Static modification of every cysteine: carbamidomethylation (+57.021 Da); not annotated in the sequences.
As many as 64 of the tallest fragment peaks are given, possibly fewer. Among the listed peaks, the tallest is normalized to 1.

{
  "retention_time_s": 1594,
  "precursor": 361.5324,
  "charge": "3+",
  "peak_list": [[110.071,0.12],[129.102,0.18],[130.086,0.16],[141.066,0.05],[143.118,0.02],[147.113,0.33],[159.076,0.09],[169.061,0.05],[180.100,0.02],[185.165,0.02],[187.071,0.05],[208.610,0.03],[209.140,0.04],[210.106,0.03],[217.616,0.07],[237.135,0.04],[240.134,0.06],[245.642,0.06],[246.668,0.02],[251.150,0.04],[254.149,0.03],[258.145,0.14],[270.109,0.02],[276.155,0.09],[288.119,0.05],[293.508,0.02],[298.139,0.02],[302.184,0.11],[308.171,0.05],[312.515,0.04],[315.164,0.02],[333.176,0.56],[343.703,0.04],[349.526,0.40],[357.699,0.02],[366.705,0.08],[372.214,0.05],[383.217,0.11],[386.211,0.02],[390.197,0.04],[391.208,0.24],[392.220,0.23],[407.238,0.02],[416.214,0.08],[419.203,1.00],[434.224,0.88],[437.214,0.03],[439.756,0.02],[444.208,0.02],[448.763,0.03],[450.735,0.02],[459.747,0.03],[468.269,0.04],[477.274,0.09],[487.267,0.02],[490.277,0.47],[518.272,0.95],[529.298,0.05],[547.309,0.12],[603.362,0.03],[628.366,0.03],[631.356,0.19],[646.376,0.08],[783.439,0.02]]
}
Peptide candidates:
1. EGLHVLTGEK, secure
Modifications: none | Theoretical neutral mass: 1081.5768 Da | Error: -1.3 ppm | Intensity explained: 77% | Cleavages seen: 9 of 9 | Residues the ladder does not order: none
Interpreted peaks: 110.071 = imm. H | 129.102 = y1-H2O | 130.086 = y1-NH3 | 147.113 = y1 | 159.076 = a2 | 169.061 = b2-H2O | 187.071 = b2 | 208.610 = y4-H2O^2 | 209.140 = int. HV-CO | 210.106 = b4-H2O^2 | 217.616 = y4^2 | 237.135 = int. HV | 251.150 = int. LH | 258.145 = y2-H2O | 270.109 = int. TGE-H2O | 276.155 = y2 | 288.119 = int. TGE | 308.171 = int. GLH | 315.164 = y3-H2O | 333.176 = y3 | 366.705 = b7-H2O^2 | 383.217 = y7-H2O^2 | 392.220 = y7^2 | 407.238 = int. GLHV | 416.214 = y4-H2O | 419.203 = b4-H2O | 434.224 = y4 | 437.214 = b4 | 439.756 = y8-H2O^2 | 448.763 = y8^2 | 468.269 = y9-H2O^2 | 477.274 = y9^2 | 518.272 = b5-H2O | 529.298 = y5-H2O | 547.309 = y5 | 628.366 = y6-H2O | 631.356 = b6-H2O | 646.376 = y6 | 783.439 = y7

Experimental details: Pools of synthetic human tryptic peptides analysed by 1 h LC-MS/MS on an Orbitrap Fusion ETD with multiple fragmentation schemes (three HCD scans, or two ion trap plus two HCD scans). Recorded for this sample: run type: standard. Spectra were acquired by HCD fragmentation. Sample: chemically synthesised peptides.